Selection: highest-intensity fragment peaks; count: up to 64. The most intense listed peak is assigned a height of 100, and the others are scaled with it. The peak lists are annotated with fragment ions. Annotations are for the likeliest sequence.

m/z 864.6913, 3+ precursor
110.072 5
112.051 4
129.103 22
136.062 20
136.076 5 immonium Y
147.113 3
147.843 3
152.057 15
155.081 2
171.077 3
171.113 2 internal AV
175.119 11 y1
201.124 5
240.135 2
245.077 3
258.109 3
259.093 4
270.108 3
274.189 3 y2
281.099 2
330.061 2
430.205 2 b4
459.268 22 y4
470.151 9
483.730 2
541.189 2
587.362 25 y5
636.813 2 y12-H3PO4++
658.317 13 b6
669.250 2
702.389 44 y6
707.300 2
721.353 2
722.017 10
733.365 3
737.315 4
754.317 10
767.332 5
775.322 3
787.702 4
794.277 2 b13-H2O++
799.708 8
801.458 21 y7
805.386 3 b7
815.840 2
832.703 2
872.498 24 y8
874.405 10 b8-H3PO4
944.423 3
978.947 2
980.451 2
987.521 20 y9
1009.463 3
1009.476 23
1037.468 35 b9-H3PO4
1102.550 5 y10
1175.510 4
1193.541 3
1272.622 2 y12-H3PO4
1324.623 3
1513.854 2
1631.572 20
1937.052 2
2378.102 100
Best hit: TDGRVEFS[Phospho]YSS[Phospho]TDDAVDKGQVR
Est. probability: 55%
Other contenders: TDGRVEFS[Phospho]YSST[Phospho]DDAVDKGQVR (confidence 25%); TDGRVEFSYS[Phospho]S[Phospho]TDDAVDKGQVR (confidence 10%)
Protein match: Ig-like domain-containing protein (A0A913Y702) | Position in protein: 392-413 | Organism: Exaiptasia diaphana | Precursor neutral mass: 2591.052 Da

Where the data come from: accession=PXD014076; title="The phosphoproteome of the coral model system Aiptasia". The analysed material came from Exaiptasia diaphana. Sample details: material: whole anemones; extract: TiO2 phosphopeptide enrichment after high pH fractionation. Digestion of the proteins employed trypsin. These are deconvoluted peaks, so an ion of higher charge, the precursor included, can appear at its 1+ m/z.